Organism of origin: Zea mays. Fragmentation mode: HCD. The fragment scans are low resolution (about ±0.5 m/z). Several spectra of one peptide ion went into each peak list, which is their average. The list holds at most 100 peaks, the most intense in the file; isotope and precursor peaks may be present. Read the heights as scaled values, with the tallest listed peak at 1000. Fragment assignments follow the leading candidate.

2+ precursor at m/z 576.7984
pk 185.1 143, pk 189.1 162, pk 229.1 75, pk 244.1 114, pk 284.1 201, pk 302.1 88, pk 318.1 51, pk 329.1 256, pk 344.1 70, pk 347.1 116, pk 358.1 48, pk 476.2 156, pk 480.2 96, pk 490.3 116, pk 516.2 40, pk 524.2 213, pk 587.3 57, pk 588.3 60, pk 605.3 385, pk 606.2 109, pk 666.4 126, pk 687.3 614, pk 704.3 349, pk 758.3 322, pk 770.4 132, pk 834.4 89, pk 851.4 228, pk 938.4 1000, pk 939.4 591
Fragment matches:
347.1,y3 +TAR
476.2,y4 +E
605.3,y5 +E
704.3,y6 +V
851.4,y7 +F
938.4,y8 +S
302.1,b3 +TLS
229.1,y2-NH3
329.1,y3-H2O
587.3,y5-H2O
588.3,y5-NH3
687.3,y6-NH3
834.4,y7-NH3
284.1,b3-H2O
606.2,y5 iso1
939.4,y8 iso1
Proposed peptides:
1) TLSFVEETAR, 0.99
Formula: C50H81N13O18